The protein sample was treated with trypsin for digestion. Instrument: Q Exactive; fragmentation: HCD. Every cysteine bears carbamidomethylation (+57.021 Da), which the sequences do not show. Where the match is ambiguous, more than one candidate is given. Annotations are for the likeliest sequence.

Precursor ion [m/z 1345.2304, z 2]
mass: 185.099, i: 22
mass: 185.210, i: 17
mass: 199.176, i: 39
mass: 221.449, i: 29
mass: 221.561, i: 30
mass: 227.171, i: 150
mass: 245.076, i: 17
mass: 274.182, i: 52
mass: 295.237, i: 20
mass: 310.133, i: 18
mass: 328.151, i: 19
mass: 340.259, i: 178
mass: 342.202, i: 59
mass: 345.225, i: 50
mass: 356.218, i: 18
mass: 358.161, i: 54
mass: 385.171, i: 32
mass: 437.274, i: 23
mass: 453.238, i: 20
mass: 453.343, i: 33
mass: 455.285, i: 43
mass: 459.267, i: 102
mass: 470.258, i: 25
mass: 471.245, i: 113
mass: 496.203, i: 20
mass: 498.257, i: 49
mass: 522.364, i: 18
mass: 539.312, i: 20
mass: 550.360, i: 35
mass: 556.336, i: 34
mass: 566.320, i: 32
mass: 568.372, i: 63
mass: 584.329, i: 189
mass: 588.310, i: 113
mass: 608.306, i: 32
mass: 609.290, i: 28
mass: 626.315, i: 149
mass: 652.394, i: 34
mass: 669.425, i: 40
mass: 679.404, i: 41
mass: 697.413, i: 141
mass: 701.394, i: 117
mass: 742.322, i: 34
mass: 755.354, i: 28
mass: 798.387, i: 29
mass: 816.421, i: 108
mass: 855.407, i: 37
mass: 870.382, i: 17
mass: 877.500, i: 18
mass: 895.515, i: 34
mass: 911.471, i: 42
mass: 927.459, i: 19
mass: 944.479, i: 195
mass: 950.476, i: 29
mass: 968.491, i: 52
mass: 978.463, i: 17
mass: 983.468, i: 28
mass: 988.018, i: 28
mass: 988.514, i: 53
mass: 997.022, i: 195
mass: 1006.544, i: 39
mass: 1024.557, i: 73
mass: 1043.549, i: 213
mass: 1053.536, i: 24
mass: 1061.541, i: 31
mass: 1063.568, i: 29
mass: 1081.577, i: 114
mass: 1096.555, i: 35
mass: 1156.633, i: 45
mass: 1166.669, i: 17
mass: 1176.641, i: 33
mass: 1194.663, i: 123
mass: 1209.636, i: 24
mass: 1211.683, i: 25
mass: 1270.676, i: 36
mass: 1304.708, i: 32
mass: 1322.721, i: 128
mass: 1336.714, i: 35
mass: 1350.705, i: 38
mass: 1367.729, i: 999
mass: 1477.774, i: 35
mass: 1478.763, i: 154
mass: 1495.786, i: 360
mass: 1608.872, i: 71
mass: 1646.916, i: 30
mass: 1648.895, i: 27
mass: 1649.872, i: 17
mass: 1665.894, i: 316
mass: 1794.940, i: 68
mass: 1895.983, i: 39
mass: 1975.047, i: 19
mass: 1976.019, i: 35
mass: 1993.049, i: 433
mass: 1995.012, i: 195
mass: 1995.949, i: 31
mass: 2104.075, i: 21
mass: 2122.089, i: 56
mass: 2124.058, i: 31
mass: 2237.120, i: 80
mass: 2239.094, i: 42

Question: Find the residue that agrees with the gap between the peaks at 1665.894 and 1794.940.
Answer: The residue mass of glutamate (E) is 129.043, which matches the gap of 129.046.

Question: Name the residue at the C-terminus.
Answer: Arginine [R].

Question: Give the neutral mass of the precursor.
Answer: Evaluating 2 × (m/z − 1.00728) gives 2688.446 Da.

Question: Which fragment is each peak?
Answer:
mz,ion
345.225,y3 +AVR
459.267,y4 +N
588.310,y5 +E
701.394,y6 +I
816.421,y7 +D
944.479,y8 +Q
1043.549,y9 +V
1156.633,y10 +I
1270.676,y11 +N
1367.729,y12 +P
1495.786,y13 +Q
1608.872,y14 +I
1665.894,y15 +G
1794.940,y16 +E
1895.983,y17 +T
1993.049,y18 +P
997.022,y18 2+
2122.089,y19 +E
1061.541,y19 2+
2237.120,y20 +D
340.259,b3 +LLL
453.343,b4 +L
568.372,b5 +D
697.413,b6 +E
895.515,b8 +PT
1024.557,b9 +E
1081.577,b10 +G
1194.663,b11 +I
1322.721,b12 +Q
1646.916,b15 +PNI
927.459,y8-NH3
1350.705,y12-NH3
1477.774,y13-H2O
1478.763,y13-NH3
1976.019,y18-NH3
988.018,y18-H2O 2+
988.514,y18-NH3 2+
2104.075,y19-H2O
550.360,b5-H2O
679.404,b6-H2O
877.500,b8-H2O
1006.544,b9-H2O
1063.568,b10-H2O
1304.708,b12-H2O
1166.669,a11
1336.714,p-NH3 2+
245.076,int(DE)
328.151,int(EPT)
342.202,int(LLD)
358.161,int(LDE)
385.171,int(PTEG)
455.285,int(LLLD)
471.245,int(LLDE)
498.257,int(PTEGI)
626.315,int(PTEGIQ)

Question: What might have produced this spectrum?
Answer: LLLLDEPTEGIQPNIVQDIENAVR
Confidence: 99%
Not ruled out: none